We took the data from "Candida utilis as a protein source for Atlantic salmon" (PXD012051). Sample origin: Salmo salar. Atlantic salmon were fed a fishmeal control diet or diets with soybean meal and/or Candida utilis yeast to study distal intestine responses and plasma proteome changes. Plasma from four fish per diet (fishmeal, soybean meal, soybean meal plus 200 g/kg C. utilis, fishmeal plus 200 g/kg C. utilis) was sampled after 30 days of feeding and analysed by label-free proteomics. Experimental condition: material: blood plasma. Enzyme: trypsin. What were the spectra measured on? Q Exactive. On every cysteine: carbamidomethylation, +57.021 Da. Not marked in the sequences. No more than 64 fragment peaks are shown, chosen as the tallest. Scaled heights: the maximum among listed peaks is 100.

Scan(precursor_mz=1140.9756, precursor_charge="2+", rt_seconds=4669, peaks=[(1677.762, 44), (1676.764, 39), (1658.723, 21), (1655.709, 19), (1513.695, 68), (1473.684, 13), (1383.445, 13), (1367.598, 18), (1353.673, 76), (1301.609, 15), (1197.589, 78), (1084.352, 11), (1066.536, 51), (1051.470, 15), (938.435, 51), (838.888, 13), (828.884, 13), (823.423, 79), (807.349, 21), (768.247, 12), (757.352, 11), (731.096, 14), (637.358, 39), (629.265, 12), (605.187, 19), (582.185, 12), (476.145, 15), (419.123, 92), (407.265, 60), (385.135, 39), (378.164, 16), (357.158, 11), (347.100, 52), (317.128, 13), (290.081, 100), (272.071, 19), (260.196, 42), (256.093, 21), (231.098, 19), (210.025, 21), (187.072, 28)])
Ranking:
  GECEEYCGVMKDGETEFLK - 99%
Modifications: only the fixed ones
Cleavages seen: 13 of 18
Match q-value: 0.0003
Source protein: Protein AMBP (AMBP, B5XD04)
Position in protein: 337-355
Species: Salmo salar
Peaks accounted for:
- 187.072: b2
- 231.098: int(ET)
- 260.196: y2
- 272.071: int(EC-H2O)
- 290.081: int(EC)
- 317.128: int(CGV)
- 347.100: b3
- 378.164: int(TEF)
- 407.265: y3
- 419.123: int(ECE)
- 476.145: b4
- 582.185: int(CEEY)
- 605.187: b5
- 637.358: y5
- 757.352: y13^2
- 768.247: b6
- 823.423: y7
- 838.888: y14^2
- 938.435: y8
- 1066.536: y9
- 1084.352: b9
- 1197.589: y10
- 1353.673: y12
- 1513.695: y13
- 1658.723: y14-H2O
- 1676.764: y14
- 1677.762: y14 iso1